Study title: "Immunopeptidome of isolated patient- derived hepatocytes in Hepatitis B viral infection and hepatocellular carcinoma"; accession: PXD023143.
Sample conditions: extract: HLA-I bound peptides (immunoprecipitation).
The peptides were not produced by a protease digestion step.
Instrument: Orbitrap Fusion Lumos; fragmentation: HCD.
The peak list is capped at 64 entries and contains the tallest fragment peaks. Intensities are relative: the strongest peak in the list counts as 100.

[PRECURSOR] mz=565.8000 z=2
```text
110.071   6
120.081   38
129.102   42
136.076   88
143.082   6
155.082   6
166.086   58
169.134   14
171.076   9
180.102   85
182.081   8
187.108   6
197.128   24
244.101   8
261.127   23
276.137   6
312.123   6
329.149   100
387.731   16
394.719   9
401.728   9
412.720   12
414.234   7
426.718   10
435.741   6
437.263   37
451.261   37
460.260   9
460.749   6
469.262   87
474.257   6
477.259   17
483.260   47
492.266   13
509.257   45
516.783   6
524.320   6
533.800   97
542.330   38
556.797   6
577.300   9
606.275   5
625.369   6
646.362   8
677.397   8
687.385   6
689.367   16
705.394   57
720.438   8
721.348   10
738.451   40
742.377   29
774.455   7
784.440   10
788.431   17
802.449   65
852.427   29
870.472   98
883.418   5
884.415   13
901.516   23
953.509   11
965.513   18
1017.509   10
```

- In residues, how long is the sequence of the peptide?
  9 residues long.

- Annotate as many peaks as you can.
  imm(F) at 120.081 | imm(Y) at 136.076 | y1 at 166.086 | b2-CH4SO at 197.128 | b2 at 261.127 | M(ox)K internal at 276.137 | y2 at 329.149 | b7^2 at 401.728 | KEGV internal at 414.234 | y7^2 at 435.741 | b8-H2O^2 at 474.257 | y8-CH4SO^2 at 477.259 | b8^2 at 483.260 | y8^2 at 509.257 | parent-CH4SO^2 at 533.800 | parent-H2O^2 at 556.797 | b5 at 646.362 | b7-CH4SO at 738.451 | y6 at 742.377 | a7 at 774.455 | b7-H2O at 784.440 | b7 at 802.449 | y7 at 870.472 | b8-CH4SO at 901.516 | y8-CH4SO at 953.509 | b8 at 965.513 | y8 at 1017.509

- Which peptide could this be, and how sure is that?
  LM(ox)KKEGVYF [very high, 99%]

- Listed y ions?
  y1, y2, y6, y7 and y8.